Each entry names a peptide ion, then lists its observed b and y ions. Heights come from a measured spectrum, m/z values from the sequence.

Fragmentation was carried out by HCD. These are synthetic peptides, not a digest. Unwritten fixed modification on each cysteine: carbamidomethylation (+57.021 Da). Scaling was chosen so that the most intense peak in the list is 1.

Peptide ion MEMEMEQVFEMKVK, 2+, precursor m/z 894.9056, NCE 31
147.113 [0.100] (y1)
246.181 [0.120] (y2)
261.090 [1.000] (b2)
374.276 [0.140] (y3)
392.131 [0.260] (b3)
505.317 [0.170] (y4)
521.173 [0.270] (b4)
634.359 [0.130] (y5)
634.823 [0.050] (y10 2+)
652.214 [0.040] (b5)
699.344 [0.040] (y11 2+)
764.864 [0.140] (y12 2+)
781.257 [0.030] (b6)
781.428 [0.280] (y6)
829.385 [0.040] (y13 2+)
880.496 [0.150] (y7)
909.315 [0.040] (b7)
1008.555 [0.190] (y8)
1137.597 [0.260] (y9)
1155.452 [0.020] (b9)
1268.638 [0.250] (y10)
1397.680 [0.100] (y11)
1528.721 [0.120] (y12)
1642.698 [0.020] (b13)

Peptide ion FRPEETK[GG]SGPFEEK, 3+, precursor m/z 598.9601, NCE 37
147.113 [0.310] (y1)
276.155 [0.290] (y2)
304.177 [0.350] (b2)
325.163 [0.100] (y5 2+)
405.198 [0.180] (y3)
501.754 [0.050] (b7 2+)
530.272 [0.260] (b4)
552.266 [0.120] (y4)
649.319 [0.390] (y5)
659.315 [0.400] (b5)
706.341 [0.470] (y6)
760.362 [0.380] (b6)
793.373 [1.000] (y7)
1035.510 [0.060] (y8)
1146.554 [0.040] (b9)

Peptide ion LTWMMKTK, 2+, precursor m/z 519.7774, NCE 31
147.113 [0.080] (y1)
215.139 [0.360] (b2)
248.160 [0.100] (y2)
376.255 [0.100] (y3)
401.218 [0.050] (b3)
412.712 [0.420] (y6 2+)
463.235 [0.360] (y7 2+)
507.296 [0.330] (y4)
532.259 [0.020] (b4)
638.336 [0.590] (y5)
824.416 [1.000] (y6)
892.442 [0.020] (b7)
925.463 [0.350] (y7)

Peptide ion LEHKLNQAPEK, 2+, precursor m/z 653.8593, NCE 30
147.113 [0.080] (y1)
243.134 [0.020] (b2)
276.155 [0.050] (y2)
373.208 [0.420] (y3)
380.193 [0.200] (b3)
444.245 [0.100] (y4)
464.267 [0.020] (y8 2+)
508.288 [0.120] (b4)
532.796 [1.000] (y9 2+)
572.304 [0.040] (y5)
580.807 [0.060] (b10 2+)
597.317 [0.090] (y10 2+)
621.372 [0.080] (b5)
686.347 [0.140] (y6)
735.415 [0.020] (b6)
799.431 [0.340] (y7)
863.473 [0.040] (b7)
927.526 [0.230] (y8)
934.510 [0.220] (b8)
1064.585 [0.120] (y9)
1160.606 [0.020] (b10)

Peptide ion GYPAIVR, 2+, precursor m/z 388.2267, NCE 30
175.119 [0.240] (y1)
221.092 [0.060] (b2)
274.187 [0.080] (y2)
278.184 [0.940] (y5 2+)
387.271 [0.370] (y3)
458.309 [0.740] (y4)
555.361 [1.000] (y5)

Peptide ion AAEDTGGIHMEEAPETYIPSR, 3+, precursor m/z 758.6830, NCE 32
143.081 [0.640] (b2)
175.119 [0.130] (y1)
262.151 [0.050] (y2)
272.124 [0.090] (b3)
359.204 [0.980] (y3)
387.151 [0.080] (b4)
472.288 [0.360] (y4)
481.751 [0.450] (y8 2+)
488.199 [0.040] (b5)
492.216 [0.020] (b10 2+)
621.259 [0.020] (b12 2+)
635.351 [0.440] (y5)
736.399 [0.760] (y6)
780.362 [0.270] (y13 2+)
852.385 [0.070] (b9)
865.441 [0.390] (y7)
893.925 [0.120] (y16 2+)
944.449 [0.230] (y17 2+)
962.494 [1.000] (y8)
983.425 [0.050] (b10)
1001.962 [0.260] (y18 2+)
1033.531 [0.240] (y9)
1066.484 [0.230] (y19 2+)
1102.002 [0.040] (y20 2+)
1112.468 [0.070] (b11)
1162.574 [0.150] (y10)
1241.510 [0.200] (b12)
1291.616 [0.230] (y11)
1312.547 [0.260] (b13)
1422.657 [0.230] (y12)
1559.716 [0.070] (y13)

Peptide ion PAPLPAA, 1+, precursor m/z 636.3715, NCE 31
169.097 [0.370] (b2)
258.145 [1.000] (y3)
266.150 [0.400] (b3)
371.229 [0.050] (y4)
379.234 [0.380] (b4)
468.282 [0.230] (y5)
476.287 [0.040] (b5)
539.319 [0.040] (y6)
547.324 [0.030] (b6)

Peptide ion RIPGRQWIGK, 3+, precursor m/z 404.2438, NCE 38
147.113 [0.500] (y1)
204.134 [0.479] (y2)
270.192 [0.438] (b2)
290.688 [1.000] (b5 2+)
317.218 [0.062] (y3)
354.717 [0.958] (b6 2+)
424.267 [0.167] (b4)
447.756 [0.646] (b7 2+)
504.299 [0.062] (b8 2+)
532.809 [0.104] (b9 2+)
708.426 [0.083] (b6)
894.506 [0.062] (b7)
941.532 [0.042] (y8)

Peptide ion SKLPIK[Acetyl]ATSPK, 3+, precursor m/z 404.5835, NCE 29
147.113 [0.170] (y1)
216.134 [0.250] (b2)
244.166 [0.760] (y2)
270.181 [0.070] (b5 2+)
329.218 [0.330] (b3)
331.198 [0.310] (y3)
337.198 [0.160] (y6 2+)
355.234 [0.060] (b6 2+)
390.753 [0.010] (b7 2+)
393.740 [0.020] (y7 2+)
426.271 [0.350] (b4)
432.245 [0.310] (y4)
442.266 [0.290] (y8 2+)
498.808 [0.060] (y9 2+)
503.282 [1.000] (y5)
539.355 [0.200] (b5)
562.856 [0.010] (y10 2+)
673.388 [0.590] (y6)
709.461 [0.050] (b6)
786.472 [0.070] (y7)
883.525 [0.070] (y8)

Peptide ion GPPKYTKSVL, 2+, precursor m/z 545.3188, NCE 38
132.102 [0.140] (y1)
155.081 [1.000] (b2)
231.170 [0.110] (y2)
252.134 [0.110] (b3)
380.229 [0.110] (b4)
430.237 [0.090] (b8 2+)
446.297 [0.200] (y4)
468.282 [0.070] (y8 2+)
516.808 [0.060] (y9 2+)
543.293 [0.180] (b5)
547.345 [0.180] (y5)
644.340 [0.120] (b6)
710.408 [0.120] (y6)
772.435 [0.100] (b7)
838.503 [0.140] (y7)
859.467 [0.100] (b8)
935.556 [0.510] (y8)

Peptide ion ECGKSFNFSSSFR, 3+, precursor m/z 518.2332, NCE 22
175.119 [0.020] (y1)
248.629 [0.070] (y4 2+)
290.081 [0.060] (b2)
292.145 [0.100] (y5 2+)
322.187 [0.050] (y2)
365.680 [0.140] (y6 2+)
409.219 [0.230] (y3)
412.174 [0.020] (b7 2+)
422.701 [0.030] (y7 2+)
485.708 [0.050] (b8 2+)
496.251 [0.980] (y4)
529.224 [0.020] (b9 2+)
539.751 [0.010] (y9 2+)
583.283 [1.000] (y5)
603.799 [0.020] (y10 2+)
632.309 [0.480] (y11 2+)
709.297 [0.010] (b6)
712.325 [0.090] (y12 2+)
730.352 [0.240] (y6)
823.340 [0.030] (b7)
844.395 [0.040] (y7)
1078.495 [0.010] (y9)

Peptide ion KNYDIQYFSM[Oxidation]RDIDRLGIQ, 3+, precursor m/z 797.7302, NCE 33
136.074 [0.275] (immonium Y)
147.076 [1.000] (y1)
243.145 [0.250] (b2)
260.160 [0.150] (y2)
406.208 [0.125] (b3)
521.235 [0.250] (b4)
543.307 [0.050] (y9 2+)
586.367 [0.550] (y5)
616.824 [0.075] (y10 2+)
634.320 [0.075] (b5)
660.340 [0.125] (y11 2+)
701.394 [0.050] (y6)
733.875 [0.125] (y12 2+)
762.378 [0.100] (b6)
814.478 [0.200] (y7)
815.406 [0.100] (y13 2+)
879.436 [0.250] (y14 2+)
929.505 [0.075] (y8)
935.978 [0.375] (y15 2+)
993.491 [0.325] (y16 2+)
1066.515 [0.100] (b17 2+)
1075.023 [0.325] (y17 2+)
1132.044 [0.500] (y18 2+)

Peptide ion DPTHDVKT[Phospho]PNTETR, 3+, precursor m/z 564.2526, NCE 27
175.119 [0.079] (y1)
213.087 [0.132] (b2)
276.167 [0.342] (y2)
314.135 [0.132] (b3)
359.180 [1.000] (y6 2+)
397.196 [0.079] (b7 2+)
405.209 [0.053] (y3)
451.194 [0.184] (b4)
487.703 [0.211] (b8 2+)
506.257 [0.342] (y4)
513.734 [0.184] (y8 2+)
563.269 [0.421] (y9 2+)
566.221 [0.211] (b5)
593.250 [0.105] (b10 2+)
620.300 [0.105] (y5)
620.782 [0.474] (y10 2+)
665.289 [0.290] (b6)
689.312 [0.553] (y11 2+)
708.296 [0.105] (b12 2+)
717.353 [0.763] (y6)
739.835 [0.263] (y12 2+)
788.362 [0.132] (y13 2+)
793.384 [0.421] (b7)

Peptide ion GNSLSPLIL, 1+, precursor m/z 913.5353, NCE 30
245.186 [0.370] (y2)
259.104 [0.220] (b3)
372.188 [0.090] (b4)
455.323 [1.000] (y4)
459.220 [0.200] (b5)
542.355 [0.200] (y5)
669.357 [0.220] (b7)
782.441 [0.160] (b8)